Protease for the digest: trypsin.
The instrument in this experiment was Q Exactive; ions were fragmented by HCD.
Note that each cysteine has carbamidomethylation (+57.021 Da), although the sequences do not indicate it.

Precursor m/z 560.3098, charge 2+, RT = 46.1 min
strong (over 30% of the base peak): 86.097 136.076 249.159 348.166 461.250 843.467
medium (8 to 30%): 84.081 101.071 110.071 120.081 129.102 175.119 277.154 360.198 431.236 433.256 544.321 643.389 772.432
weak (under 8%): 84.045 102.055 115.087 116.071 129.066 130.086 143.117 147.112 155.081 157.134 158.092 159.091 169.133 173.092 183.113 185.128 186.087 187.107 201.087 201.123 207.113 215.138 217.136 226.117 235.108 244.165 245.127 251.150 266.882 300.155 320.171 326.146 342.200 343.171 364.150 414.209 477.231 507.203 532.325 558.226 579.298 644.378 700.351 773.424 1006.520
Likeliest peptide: LYAEVLAGQR
Confidence: confident
PTMs: none | Chemical formula: C50H82N14O15 | Calculated monoisotopic mass: 1118.6084 Da | Intensity explained: 59% | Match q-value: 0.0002 | Neutral mass: 1118.605 Da | Residues the ladder does not order: G8-Q9
Peak identities:
immonium E-18 84.045
immonium L/I 86.097
immonium Q 101.071
immonium E 102.055
int AG 129.066
immonium Y 136.076
int LA-28 157.134
y1-17 158.092
int AE-28 173.092
y1 175.119
int LA 185.128
int GQ 186.087
int AE 201.087
int YA-28 207.113
int YA 235.108
a2 249.159
b2 277.154
int AEV 300.155
int EVL 342.200
y3-17 343.171
y3 360.198
int YAE 364.150
y4-17 414.209
y4 431.236
b4 477.231
y5 544.321
y6 643.389
y7 772.432
y8 843.467
y9 1006.520